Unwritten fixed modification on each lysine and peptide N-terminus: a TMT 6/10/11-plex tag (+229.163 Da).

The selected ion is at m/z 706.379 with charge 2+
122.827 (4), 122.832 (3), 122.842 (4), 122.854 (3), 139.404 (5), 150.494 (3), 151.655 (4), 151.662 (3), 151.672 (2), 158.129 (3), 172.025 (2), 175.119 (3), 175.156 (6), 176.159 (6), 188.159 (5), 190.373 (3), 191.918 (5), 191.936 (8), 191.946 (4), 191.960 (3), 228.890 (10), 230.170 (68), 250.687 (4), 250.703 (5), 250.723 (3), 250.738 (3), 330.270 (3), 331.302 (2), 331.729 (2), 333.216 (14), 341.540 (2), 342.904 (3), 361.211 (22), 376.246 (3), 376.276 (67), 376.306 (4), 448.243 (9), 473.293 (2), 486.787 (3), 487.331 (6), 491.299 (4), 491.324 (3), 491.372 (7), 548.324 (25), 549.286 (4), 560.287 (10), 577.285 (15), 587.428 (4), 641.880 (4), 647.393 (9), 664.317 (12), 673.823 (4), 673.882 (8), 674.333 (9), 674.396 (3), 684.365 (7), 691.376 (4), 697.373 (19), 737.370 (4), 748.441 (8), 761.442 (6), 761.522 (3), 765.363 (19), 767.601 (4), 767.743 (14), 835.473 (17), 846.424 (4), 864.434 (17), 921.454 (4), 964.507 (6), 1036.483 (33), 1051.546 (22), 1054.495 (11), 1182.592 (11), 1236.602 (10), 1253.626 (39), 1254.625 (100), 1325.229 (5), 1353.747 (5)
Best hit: MSESTVGDK
P(correct): 0.99
Calculated monoisotopic mass: 1410.7430 Da
Bonds covered: 8 of 8
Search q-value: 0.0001
Source protein: ATP-dependent 6-phosphofructokinase (pfkA, A0A0E3CQC0)
Observed mass: 1410.743 Da
Order taken from the database: none
Matched peaks:
m/z 230.170: intact tag
m/z 376.276: y1+
m/z 1036.483: b8+
m/z 548.324: y3+
m/z 1051.546: y8+
m/z 361.211: b1+
m/z 697.373: precursor-H2O++
m/z 765.363: b5+
m/z 835.473: y6+
m/z 864.434: b6+
m/z 577.285: b3+
m/z 333.216: a1+
m/z 664.317: b4+
m/z 647.393: y4+
m/z 448.243: b2+
m/z 748.441: y5+
m/z 964.507: y7+
m/z 846.424: b6-H2O+
m/z 737.370: a5+
m/z 549.286: a3+
m/z 491.299: y2+
m/z 921.454: b7+
m/z 473.293: y2-H2O+

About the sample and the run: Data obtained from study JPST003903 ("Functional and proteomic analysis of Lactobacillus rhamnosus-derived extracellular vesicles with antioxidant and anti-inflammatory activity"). Biological source: Lacticaseibacillus rhamnosus. Experimental condition: strain: BS-Pro-8 (KCTC 15876BP); material: bacterial vesicles (extracellular vesicles and cell-derived vesicles, pooled); method: TMT 6-plex, nano-LC C18, Orbitrap Exploris 480; tmt channels: extracellular vesicles and cell-derived vesicles. Enzyme used for proteolysis: trypsin. Method used for fragmentation: HCD.